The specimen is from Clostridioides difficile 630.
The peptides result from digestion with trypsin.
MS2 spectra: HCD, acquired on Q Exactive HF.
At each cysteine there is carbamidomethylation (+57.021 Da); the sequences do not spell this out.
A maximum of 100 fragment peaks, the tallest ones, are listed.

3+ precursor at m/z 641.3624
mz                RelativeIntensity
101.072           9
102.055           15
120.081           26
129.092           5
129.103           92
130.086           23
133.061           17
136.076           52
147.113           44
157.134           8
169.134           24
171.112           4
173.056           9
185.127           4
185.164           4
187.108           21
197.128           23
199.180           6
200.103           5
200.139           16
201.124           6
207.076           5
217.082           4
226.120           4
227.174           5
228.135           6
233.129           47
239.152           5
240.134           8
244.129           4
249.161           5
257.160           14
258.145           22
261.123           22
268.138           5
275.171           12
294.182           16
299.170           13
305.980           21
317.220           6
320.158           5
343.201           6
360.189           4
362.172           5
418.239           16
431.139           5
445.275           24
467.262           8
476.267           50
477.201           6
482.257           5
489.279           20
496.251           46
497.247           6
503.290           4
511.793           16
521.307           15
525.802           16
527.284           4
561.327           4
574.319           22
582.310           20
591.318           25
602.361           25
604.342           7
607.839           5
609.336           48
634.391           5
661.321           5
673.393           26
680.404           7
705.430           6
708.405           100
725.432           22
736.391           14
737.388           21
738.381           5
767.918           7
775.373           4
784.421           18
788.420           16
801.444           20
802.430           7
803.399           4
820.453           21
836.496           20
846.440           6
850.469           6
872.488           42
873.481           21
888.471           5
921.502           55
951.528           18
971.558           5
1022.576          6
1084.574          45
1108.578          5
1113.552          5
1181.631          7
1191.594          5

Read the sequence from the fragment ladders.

The precursor appears at m/z 641.3624 with charge 3+; its neutral mass is 1921.065 Da.

Start at 19.018 (water plus a proton) and follow the y series from the C-terminus:
y1 147.113: +128.095 = K
y2 275.171: +128.058 = Q
y4 445.275: +170.104 = maybe A + V, or G + L/I; order not shown
y5 574.319: +129.044 = E
y6 673.393: +99.074 = V
y7 801.444: +128.051 = Q
y8 872.488: +71.044 = A
y9 971.558: +99.070 = V
Interval from the last y ion to the full peptide (MH+): 950.51 = a gap, not read here

b series (read from the N-terminus; start 1.007, a proton):
b 268.138: +267.131 = a gap, not read here
b 496.251: +228.113 = maybe D + L/I, or E + V, or M + P; order not shown
b 609.336: +113.085 = L/I
b 708.405: +99.069 = V
b 836.496: +128.091 = K
b 951.528: +115.032 = D

The steps fix {267.131}{228.113}LVKDVAQVE{170.104}QK, where a mass stands for residues that they leave open. L = Leu or Ile.

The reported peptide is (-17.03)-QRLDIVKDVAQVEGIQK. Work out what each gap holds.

267.131 = (-17.03)-QR (calculated 267.133)
228.113 = LD (calculated 228.111)
170.104 = GI (calculated 170.106)
Whole peptide: calculated 1921.063 Da, measured 1921.065.

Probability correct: 99%
Fragment assignments:
- Imm-Q, 101.07
- Imm-E, 102.06
- y1-H2O, 129.10
- y1-NH3, 130.09
- y1, 147.11
- y2-H2O, 257.16
- y2-NH3, 258.15
- b2, 268.14
- y2, 275.17
- internal VAQ, 299.17
- y4, 445.28
- b8-H2O++, 467.26
- b8++, 476.27
- b4, 496.25
- b9++, 525.80
- b10++, 561.33
- y5, 574.32
- b5-H2O, 591.32
- y11++, 607.84
- b5, 609.34
- y6, 673.39
- a6, 680.40
- b6, 708.41
- b14++, 767.92
- y7-NH3, 784.42
- y7, 801.44
- b7, 836.50
- y8, 872.49
- b16++, 888.47
- b8, 951.53
- y9, 971.56
Further peaks fit a co-eluting peptide: VPYTDAINIFK, charge 2, m/z 640.85; its peaks: b2 197.13, y2 294.18, b3 360.19, y4 521.31, y5 634.39, y6 705.43, y7 820.45, y8 921.50, y9 1084.57